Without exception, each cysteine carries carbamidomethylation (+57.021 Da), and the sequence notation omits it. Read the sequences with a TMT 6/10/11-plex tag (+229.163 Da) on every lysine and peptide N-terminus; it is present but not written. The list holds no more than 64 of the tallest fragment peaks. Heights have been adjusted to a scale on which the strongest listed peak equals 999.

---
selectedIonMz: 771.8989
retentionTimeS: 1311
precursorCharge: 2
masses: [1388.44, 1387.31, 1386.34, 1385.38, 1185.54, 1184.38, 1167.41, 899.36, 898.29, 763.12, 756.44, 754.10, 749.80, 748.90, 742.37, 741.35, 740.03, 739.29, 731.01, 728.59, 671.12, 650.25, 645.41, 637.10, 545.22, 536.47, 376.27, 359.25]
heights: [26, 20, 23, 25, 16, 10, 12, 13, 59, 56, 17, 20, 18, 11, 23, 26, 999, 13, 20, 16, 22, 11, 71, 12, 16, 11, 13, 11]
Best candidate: GEEM[Oxidation]TLTCK
Reliability: probable, 90%
Not ruled out: none close
PTMs: oxidation on M4
Elemental formula: C58[13C]8H113N13[15N]2O22S2
Monoisotopic mass: 1541.7835 Da
Precursor mass error: -0.2 ppm
Explained intensity: 4%
Backbone bonds with an ion: 1 of 8
From protein: Neural cell adhesion molecule 2 (Ncam2, O35136)
Position in protein: 225-233
Precursor neutral mass: 1541.783 Da
Labelled peaks: 763.12 (precursor-H2O^2), 1167.41 (b8)

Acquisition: Species listed for the study: Homo sapiens and Mus musculus. Experimental condition: material: hippocampus; tmt channels: Ubqln2 knockout and wild type littermates mixed; method: TMT10-plex SPS-MS3, Orbitrap Fusion; fraction: 2. The digestion used trypsin. Fragmentation = CID. The fragment scans are low resolution (about ±0.5 m/z).